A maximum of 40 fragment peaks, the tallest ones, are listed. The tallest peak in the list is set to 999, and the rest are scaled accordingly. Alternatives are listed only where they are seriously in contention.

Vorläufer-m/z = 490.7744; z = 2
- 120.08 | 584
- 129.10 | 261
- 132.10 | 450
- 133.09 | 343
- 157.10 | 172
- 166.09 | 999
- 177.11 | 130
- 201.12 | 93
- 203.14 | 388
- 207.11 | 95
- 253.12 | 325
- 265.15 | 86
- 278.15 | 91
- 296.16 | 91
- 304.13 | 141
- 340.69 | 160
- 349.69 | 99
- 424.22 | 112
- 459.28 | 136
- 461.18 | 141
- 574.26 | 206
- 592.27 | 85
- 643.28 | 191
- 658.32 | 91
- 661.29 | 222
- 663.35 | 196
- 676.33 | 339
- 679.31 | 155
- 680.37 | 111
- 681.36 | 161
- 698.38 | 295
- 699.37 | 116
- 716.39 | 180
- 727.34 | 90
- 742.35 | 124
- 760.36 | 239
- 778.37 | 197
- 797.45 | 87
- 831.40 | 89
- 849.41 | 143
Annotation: 166.09 [y1] | 265.15 [y2] | 716.39 [b7] | 698.38 [b7-H2O] | 699.37 [b7-NH3] | 349.69 [b7-H2O²⁺] | 797.45 [b8-H2O] | 120.08 [imm. F]
Suggested sequence: QSKGLTTVF (prob. 0.90)
Calculated mass: 979.5338 Da; Intensity explained: 30%; Cleavages seen: 2 of 8; Protein match: Espin (ESPN, B1AK53); Location: 670-678; Species: Homo sapiens; Order not fixed by the main ion series: Q1-T7

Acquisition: Organism: Homo sapiens. Recorded for this sample: extract: HLA-I bound peptides (immunoprecipitation). The workflow contained no protease digestion step. Setup: Orbitrap Fusion Lumos, HCD.